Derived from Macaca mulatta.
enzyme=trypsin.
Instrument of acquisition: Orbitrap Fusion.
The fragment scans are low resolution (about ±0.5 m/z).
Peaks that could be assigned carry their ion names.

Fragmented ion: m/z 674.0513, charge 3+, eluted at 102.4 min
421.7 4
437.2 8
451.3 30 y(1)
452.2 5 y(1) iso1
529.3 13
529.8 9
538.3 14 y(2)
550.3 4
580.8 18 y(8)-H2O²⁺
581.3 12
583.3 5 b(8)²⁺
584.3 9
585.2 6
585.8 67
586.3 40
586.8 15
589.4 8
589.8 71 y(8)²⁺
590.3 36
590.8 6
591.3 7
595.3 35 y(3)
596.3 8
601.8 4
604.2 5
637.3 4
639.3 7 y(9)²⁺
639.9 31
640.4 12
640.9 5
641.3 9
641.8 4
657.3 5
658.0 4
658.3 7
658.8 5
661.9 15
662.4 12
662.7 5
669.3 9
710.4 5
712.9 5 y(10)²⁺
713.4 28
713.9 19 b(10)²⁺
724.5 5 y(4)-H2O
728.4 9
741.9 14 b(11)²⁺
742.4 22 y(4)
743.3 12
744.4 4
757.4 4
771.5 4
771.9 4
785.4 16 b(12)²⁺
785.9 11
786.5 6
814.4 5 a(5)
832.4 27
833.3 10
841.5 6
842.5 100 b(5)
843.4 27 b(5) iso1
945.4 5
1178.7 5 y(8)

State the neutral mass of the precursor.
Using (m/z − 1.00728) × 3, the mass is 2019.132 Da.

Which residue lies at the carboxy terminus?
Lysine, written K.

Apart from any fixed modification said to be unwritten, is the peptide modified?
Yes. To report: a TMTpro tag on the N-terminus and a TMTpro tag on K13.

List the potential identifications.
(tmtpro)-YGAFVPPELFGSK(tmtpro) (prob. 0.99)

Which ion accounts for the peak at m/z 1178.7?
m/z 1178.7 is y(8): the last 8 residues (PPELFGSK), charge 1+.

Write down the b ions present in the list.
b5, b8, b10, b11 and b12.

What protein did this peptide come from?
Phospholipase A2 (EGK_17398, G7MWY4), residues 612 to 624; number of other genes with the same peptide: 1.